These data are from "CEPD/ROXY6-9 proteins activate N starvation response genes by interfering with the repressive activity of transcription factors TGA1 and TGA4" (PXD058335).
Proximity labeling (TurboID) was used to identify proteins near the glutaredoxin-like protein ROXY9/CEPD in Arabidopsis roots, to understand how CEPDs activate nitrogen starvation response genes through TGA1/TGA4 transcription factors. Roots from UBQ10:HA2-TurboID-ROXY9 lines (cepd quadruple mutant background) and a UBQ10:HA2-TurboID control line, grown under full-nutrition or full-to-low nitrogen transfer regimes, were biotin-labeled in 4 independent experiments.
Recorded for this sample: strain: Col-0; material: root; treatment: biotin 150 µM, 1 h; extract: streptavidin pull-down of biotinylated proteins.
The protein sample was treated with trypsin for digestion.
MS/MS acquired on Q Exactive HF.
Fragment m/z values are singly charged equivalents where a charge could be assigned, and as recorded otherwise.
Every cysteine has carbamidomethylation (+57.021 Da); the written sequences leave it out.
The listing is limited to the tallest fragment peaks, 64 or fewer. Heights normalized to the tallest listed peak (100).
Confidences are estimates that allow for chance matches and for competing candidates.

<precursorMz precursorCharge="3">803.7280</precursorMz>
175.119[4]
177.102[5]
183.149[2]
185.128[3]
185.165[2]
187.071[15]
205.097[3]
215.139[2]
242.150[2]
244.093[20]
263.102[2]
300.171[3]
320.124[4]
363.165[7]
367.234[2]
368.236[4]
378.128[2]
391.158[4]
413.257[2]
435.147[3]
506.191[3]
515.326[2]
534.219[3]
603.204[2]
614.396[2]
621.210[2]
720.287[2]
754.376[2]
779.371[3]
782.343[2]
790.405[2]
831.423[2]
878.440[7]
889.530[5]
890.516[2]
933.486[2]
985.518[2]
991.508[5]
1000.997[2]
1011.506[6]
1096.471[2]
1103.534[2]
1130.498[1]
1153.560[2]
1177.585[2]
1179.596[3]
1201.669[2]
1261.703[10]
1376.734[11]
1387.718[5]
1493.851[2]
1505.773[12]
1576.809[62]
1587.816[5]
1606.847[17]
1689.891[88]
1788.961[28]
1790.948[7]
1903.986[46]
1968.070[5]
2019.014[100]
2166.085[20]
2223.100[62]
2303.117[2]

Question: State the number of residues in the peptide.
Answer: Peptide length = 21 residues.

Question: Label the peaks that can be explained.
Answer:
- 175.12: y1
- 515.33: y4
- 614.40: y5
- 889.53: y7
- 1261.70: y10
- 1376.73: y11
- 1505.77: y12
- 1576.81: y13
- 1689.89: y14
- 1788.96: y15
- 1903.99: y16
- 2019.01: y17
- 2166.09: y18
- 2223.10: y19
- 187.07: b2
- 244.09: b3
- 391.16: b4
- 506.19: b5
- 621.21: b6
- 720.29: b7
- 1001.00: y17-H2O 2+
- 1103.53: y19-NH3 2+
- 603.20: b6-H2O
- 363.17: a4
- 177.10: int GF-CO
- 185.13: int IA
- 205.10: int GF
- 263.10: int FD
- 320.12: int GFD
- 378.13: int FDD

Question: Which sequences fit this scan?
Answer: DAGFDDVIAEDRTDQFVQVLR
Confidence: near certain
Could also be: none in contention

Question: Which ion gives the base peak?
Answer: m/z 2019.014 is assigned as y17, that is, the last 17 residues (DDVIAEDRTDQFVQVLR), charge 1+.

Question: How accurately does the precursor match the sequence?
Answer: The theoretical value, m/z 803.7275, yields a relative error of +0.6 ppm.

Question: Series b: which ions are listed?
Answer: b2, b3, b4, b5, b6 and b7.

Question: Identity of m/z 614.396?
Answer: Peak m/z 614.396 -> y5: the last 5 residues (VQVLR), charge 1+.